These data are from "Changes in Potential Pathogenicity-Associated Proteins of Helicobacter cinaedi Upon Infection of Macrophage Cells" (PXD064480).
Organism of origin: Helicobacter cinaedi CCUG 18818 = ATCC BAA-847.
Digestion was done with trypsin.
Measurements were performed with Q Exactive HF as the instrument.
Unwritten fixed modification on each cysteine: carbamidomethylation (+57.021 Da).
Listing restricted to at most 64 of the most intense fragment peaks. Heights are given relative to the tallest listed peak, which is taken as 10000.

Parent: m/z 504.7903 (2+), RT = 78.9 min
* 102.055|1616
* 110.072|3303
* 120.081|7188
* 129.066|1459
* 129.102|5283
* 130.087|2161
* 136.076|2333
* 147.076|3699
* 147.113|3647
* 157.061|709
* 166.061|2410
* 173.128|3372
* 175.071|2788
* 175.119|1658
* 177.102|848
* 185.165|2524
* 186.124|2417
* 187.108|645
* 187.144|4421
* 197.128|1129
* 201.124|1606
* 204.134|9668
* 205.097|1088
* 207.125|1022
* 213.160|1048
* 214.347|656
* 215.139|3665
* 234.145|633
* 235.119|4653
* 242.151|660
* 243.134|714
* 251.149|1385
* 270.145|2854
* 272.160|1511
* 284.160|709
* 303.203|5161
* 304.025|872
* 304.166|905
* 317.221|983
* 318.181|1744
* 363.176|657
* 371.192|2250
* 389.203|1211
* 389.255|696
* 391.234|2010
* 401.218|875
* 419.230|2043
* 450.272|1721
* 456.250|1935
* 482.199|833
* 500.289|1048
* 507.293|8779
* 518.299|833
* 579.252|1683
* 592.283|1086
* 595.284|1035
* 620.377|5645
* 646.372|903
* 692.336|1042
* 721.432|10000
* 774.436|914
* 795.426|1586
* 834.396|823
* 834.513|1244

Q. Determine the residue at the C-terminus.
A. K, that is, lysine.

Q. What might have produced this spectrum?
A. SSITIGFVGK 99%

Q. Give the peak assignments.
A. imm. F (120.08); y1-H2O (129.10); y1-NH3 (130.09); a2 (147.08); y1 (147.11); b2-H2O (157.06); int SI-CO (173.13); b2 (175.07); int GF-CO (177.10); y2-H2O (186.12); y2-NH3 (187.11); int IT-CO (187.14); int IT-H2O (197.13); int SI (201.12); y2 (204.13); int GF (205.10); int IT (215.14); b3-H2O (270.15); int TIG (272.16); y3 (303.20); int GFV (304.17); int IGF (318.18); b4-H2O (371.19); b4 (389.20); int TIGF (419.23); y4 (450.27); y5 (507.29); y6 (620.38); y7 (721.43); y8 (834.51)